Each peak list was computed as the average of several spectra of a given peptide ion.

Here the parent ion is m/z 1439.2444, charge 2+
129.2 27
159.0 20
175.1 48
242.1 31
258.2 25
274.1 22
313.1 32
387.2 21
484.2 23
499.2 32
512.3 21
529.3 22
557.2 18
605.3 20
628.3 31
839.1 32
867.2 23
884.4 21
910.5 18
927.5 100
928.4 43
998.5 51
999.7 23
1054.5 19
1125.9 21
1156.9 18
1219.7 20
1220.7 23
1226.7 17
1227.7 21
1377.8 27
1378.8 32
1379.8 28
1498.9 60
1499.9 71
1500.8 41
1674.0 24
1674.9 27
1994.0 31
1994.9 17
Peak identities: 927.5 is y8, 998.5 is y9, 175.1 is y1, 928.4 is y8 isotope, 313.1 is b4, 499.2 is b5, 628.3 is b6, 1994.0 is y18, 242.1 is b3, 999.7 is y9 isotope, 274.1 is y2, 1125.9 is y21^2+, 884.4 is b9, 159.0 is W immonium, 605.3 is y5, 910.5 is y8-NH3, 1994.9 is y18 isotope, 1226.7 is y11
Likeliest peptide: AAVAWEAGKPLSIEEVEVAPPQAMEVR
Match confidence: 0.90
Close rivals: none in contention
PTMs: none; Elemental formula: C128H205N33O40S; Share of listed intensity explained: 48%; Backbone bonds with an ion: 11 of 26; Residues whose order the peaks leave open: A1-V3, A7-K9, P10-V16, E17-V18, P20-Q22, A23-E25

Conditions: The sample material stems from Zea mays. The fragmentation method was HCD. Fragment tolerance: 0.5 m/z.